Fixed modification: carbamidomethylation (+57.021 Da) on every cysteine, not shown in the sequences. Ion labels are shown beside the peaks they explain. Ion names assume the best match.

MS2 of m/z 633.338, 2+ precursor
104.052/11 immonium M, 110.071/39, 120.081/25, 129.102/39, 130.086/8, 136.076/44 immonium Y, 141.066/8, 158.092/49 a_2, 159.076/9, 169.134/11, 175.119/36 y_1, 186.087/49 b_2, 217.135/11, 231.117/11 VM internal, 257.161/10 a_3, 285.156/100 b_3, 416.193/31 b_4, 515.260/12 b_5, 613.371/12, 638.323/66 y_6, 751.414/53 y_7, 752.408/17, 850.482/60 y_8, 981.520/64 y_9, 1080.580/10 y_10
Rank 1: NAVMVLGSGVYR (prob. 99%)
Mods: none | Calculated monoisotopic mass: 1264.6598 Da | Explained intensity: 77% | Backbone bonds with an ion: 6 of 11 | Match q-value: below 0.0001 | Taxon: Caenorhabditis elegans | Measured neutral mass: 1264.661 Da | Stretches of unproven order: N1-A2, G7-Y11

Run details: Organism of origin: Caenorhabditis elegans. Recorded for this sample: material: whole animals, neuronal proteins labelled by TurboID; genotype: pan-neuronal pkc-1(A160E) gain of function; pan-neuronal TurboID; time: young adult; extract: streptavidin-enriched proteins, total peptides. Digestion: trypsin. The fragmentation method was HCD, and the measurements were made on Q Exactive HF.